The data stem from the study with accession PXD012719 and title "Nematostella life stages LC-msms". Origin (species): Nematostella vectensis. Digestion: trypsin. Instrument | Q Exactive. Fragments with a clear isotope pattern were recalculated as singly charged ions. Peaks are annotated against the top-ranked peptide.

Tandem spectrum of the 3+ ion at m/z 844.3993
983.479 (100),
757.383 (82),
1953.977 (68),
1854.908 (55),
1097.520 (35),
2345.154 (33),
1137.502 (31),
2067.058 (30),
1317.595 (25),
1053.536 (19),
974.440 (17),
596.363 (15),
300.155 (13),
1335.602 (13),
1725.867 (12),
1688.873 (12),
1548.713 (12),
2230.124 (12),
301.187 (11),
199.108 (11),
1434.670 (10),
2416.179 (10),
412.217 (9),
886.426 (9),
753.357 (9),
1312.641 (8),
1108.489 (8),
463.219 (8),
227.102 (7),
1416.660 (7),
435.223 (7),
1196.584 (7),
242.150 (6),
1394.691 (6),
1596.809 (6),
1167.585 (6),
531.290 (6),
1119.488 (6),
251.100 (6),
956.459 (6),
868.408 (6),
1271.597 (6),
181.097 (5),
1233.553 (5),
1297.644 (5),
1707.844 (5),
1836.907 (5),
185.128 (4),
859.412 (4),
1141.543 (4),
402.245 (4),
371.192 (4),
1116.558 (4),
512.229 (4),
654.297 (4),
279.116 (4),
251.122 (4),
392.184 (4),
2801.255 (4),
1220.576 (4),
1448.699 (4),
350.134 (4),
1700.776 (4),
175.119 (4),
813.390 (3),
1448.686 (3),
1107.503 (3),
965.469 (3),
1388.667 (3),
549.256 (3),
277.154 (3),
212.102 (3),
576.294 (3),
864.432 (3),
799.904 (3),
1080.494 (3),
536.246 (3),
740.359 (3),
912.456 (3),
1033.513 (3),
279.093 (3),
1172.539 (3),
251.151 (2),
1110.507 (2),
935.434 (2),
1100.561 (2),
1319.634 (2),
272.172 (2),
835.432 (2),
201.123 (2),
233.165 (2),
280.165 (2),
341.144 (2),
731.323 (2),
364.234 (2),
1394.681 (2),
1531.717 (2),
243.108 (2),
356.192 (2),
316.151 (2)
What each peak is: y1+ 175.12, PT-H2O internal 181.10, PT internal 199.11, SI internal 201.12, NP internal 212.10, b2-NH3+ 227.10, MF-CO internal 251.12, MF internal 279.12, SID internal 316.15, NPE internal 341.14, IDY internal 392.18, y3+ 402.25, PTVN internal 412.22, FSID internal 463.22, b4+ 512.23, y4+ 531.29, y6-NH3+ 740.36, y6+ 757.38, b7+ 859.41, y7-H2O+ 868.41, y7+ 886.43, y8-H2O+ 965.47, b8+ 974.44, y8+ 983.48, y9-NH3+ 1080.49, y9+ 1097.52, b9-H2O+ 1119.49, b9+ 1137.50, y10+ 1196.58, y11+ 1297.64, b11-H2O+ 1317.60, b11+ 1335.60, y12+ 1394.69, b12-H2O+ 1416.66, b12+ 1434.67, b13+ 1548.71
Sequence: DKHMFSIDYPTVNPEPEENLR, probability 99%
Precursor error: -1.5 ppm | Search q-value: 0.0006 | Protein match: Uncharacterized protein (NEMVEDRAFT_v1g247874, A7SX05) | Precursor neutral mass: 2530.176 Da